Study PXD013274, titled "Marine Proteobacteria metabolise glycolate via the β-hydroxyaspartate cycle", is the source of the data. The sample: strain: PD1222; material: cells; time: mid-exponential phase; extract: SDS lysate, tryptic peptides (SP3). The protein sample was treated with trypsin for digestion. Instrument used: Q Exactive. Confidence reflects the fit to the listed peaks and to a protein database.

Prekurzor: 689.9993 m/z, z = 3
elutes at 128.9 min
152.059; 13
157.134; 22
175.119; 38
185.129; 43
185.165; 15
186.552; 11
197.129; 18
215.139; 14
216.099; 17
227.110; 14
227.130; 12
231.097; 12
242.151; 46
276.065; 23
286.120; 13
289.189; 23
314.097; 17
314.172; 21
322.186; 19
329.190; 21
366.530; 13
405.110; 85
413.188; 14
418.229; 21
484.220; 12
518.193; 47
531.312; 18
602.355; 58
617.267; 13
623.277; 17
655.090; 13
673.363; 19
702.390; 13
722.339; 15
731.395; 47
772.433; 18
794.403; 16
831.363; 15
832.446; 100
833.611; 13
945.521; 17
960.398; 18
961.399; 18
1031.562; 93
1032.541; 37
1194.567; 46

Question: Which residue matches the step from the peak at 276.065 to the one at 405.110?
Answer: A gap of 129.045 fits glutamate (E), residue mass 129.043.

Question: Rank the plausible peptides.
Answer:
* DC[+57.0215]EIVDVEYLTEALEAAK, confident

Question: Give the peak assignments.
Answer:
| m/z | ion |
|---|---|
| 157.13 | internal AL-CO |
| 185.13 | internal AL |
| 197.13 | internal LT-H2O |
| 215.14 | internal LT |
| 231.10 | internal TE |
| 276.07 | b2 |
| 289.19 | y3 |
| 314.17 | internal VDV |
| 405.11 | b3 |
| 418.23 | y4 |
| 518.19 | b4 |
| 531.31 | y5 |
| 602.36 | y6 |
| 617.27 | b5 |
| 731.40 | y7 |
| 831.36 | b7 |
| 832.45 | y8 |
| 945.52 | y9 |
| 960.40 | b8 |
| 961.40 | b8 13C |

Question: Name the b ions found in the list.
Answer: b2, b3, b4, b5, b7 and b8.

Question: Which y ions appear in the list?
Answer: y3, y4, y5, y6, y7, y8 and y9.